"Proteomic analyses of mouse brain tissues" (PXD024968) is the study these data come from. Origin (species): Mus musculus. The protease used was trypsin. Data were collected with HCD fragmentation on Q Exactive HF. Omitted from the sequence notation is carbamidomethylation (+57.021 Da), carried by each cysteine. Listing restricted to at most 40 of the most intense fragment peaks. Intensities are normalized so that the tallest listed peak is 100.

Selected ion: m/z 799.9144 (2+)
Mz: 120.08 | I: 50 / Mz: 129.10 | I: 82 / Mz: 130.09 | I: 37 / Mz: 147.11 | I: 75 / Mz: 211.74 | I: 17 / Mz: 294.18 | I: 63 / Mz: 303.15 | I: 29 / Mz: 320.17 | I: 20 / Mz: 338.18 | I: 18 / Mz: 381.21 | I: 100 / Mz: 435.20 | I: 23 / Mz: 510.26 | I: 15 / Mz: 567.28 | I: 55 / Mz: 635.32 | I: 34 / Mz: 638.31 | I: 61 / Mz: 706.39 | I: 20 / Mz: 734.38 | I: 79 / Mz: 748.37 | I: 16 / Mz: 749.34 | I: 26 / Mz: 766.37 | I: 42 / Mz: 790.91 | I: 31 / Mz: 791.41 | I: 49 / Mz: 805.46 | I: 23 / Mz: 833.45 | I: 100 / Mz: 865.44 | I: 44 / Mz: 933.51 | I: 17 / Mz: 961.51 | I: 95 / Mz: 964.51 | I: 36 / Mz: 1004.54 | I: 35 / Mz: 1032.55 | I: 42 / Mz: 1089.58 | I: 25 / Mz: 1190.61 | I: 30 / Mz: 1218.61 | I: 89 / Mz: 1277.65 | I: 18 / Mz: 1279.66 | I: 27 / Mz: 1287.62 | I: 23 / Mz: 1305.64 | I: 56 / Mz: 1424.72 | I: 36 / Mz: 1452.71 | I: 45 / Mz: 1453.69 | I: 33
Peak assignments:
mz,ion
147.11,y1
294.18,y2
381.21,y3
510.26,y4
567.28,y5
638.31,y6
766.37,y7
865.44,y8
964.51,y9
1279.66,y12
320.17,b2
435.20,b3
635.32,b5
734.38,b6
833.45,b7
961.51,b8
1032.55,b9
1089.58,b10
1218.61,b11
1305.64,b12
1452.71,b13
129.10,y1-H2O
130.09,y1-NH3
748.37,y7-H2O
749.34,y7-NH3
303.15,b2-NH3
1287.62,b12-H2O
706.39,a6
805.46,a7
933.51,a8
1190.61,a11
1277.65,a12
1424.72,a13
790.91,p-H2O²⁺
791.41,p-NH3²⁺
120.08,imm. F
Candidate: YRDTVVVQAGESFK [0.99]
Mods: none | Mass error: +2.6 ppm | Intensity explained: 94% | Cleavages seen: 11 of 13 | Protein: Titin (Ttn, A2ASS6) | Taxon: Mus musculus | Neutral mass: 1597.814 Da | Residues whose order the peaks leave open: Y1-R2, T4-V5